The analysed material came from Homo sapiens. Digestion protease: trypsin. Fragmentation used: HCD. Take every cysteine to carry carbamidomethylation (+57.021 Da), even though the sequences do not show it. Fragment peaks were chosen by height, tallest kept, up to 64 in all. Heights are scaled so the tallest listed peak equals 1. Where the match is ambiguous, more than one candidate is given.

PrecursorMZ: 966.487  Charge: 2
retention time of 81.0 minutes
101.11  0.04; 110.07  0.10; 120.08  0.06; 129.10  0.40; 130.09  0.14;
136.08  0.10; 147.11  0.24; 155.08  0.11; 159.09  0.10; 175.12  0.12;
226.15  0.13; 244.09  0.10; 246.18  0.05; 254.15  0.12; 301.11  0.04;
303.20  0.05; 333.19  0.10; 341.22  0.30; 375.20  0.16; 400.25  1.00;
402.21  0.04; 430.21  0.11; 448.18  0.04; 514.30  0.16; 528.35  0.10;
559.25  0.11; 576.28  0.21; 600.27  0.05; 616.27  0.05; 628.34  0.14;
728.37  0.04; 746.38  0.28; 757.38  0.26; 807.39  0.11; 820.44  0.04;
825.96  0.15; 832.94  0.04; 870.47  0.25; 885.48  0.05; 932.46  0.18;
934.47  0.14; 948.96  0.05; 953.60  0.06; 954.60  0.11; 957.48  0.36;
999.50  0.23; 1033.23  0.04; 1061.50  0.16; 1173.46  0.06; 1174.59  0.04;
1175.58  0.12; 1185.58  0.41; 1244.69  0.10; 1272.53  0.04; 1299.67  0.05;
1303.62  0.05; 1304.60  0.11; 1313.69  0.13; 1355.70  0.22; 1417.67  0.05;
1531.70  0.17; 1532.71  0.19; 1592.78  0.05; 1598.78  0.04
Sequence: KGFNEGLWEIENNPGVK picked at isotope +1, high
Chemical formula: C87H131N23O27 | Backbone bonds with an ion: 12 of 16 | Residues the ladder does not order: K1-F3, N4-E5, G6-L7
Fragment matches: 400.25: y4, 1185.58: y10, 129.10: y1-18, 957.48: precursor-17^2, 746.38: b7, 757.38: y7, 870.47: y8, 147.11: y1, 999.50: y9, 1355.70: y12, 576.28: b5, 932.46: b8, 1061.50: b9, 514.30: y5, 628.34: y6, 130.09: y1-17, 1175.58: b10 isotope, 254.15: internal PGV, 155.08: internal PG, 559.25: b5-17, 430.21: b4-17, 333.19: b3, 159.09: imm W, 244.09: internal NE, 120.08: imm F, 246.18: y2, 616.27: b6-17, 1417.67: b12, 303.20: y3, 301.11: internal NEG, 1174.59: b10, 728.37: b7-18, 1598.78: y14, 448.18: internal GFNE, 101.11: a1